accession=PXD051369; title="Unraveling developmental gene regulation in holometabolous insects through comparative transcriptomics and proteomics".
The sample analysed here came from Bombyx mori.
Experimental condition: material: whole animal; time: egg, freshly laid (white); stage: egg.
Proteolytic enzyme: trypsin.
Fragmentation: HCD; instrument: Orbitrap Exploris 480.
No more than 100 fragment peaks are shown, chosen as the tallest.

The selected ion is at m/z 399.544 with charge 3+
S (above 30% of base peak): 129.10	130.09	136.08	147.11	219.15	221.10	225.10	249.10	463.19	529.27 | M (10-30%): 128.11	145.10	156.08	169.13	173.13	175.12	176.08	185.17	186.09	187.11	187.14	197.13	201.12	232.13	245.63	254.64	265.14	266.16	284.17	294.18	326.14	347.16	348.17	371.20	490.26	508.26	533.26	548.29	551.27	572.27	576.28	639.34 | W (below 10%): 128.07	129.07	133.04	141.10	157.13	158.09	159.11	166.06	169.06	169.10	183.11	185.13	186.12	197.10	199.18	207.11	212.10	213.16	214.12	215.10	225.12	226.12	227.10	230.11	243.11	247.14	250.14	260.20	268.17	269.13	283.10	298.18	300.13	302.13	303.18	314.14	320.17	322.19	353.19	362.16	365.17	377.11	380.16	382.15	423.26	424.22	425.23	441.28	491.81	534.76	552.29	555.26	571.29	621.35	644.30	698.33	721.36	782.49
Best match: (-17.03)-QHVDLIHSHK [near certain, 99%]
PTMs: cyclisation to pyroglutamate on the N-terminus
Formula: C53H81N17O15
Cleavages seen: 8 of 9
Observed mass: 1195.610 Da
Assignments:
ion	m/z
y1-H2O	129.10
y1-NH3	130.09
y1	147.11
a2	221.10
y4-H2O(2+)	245.63
b2	249.10
y4(2+)	254.64
y2-H2O	266.16
y2	284.17
a3	320.17
b3	348.17
y3-H2O	353.19
int(HSH)	362.16
y3	371.20
y7(2+)	425.23
b4	463.19
y4-H2O	490.26
y4	508.26
a5	548.29
b5	576.28
y5	621.35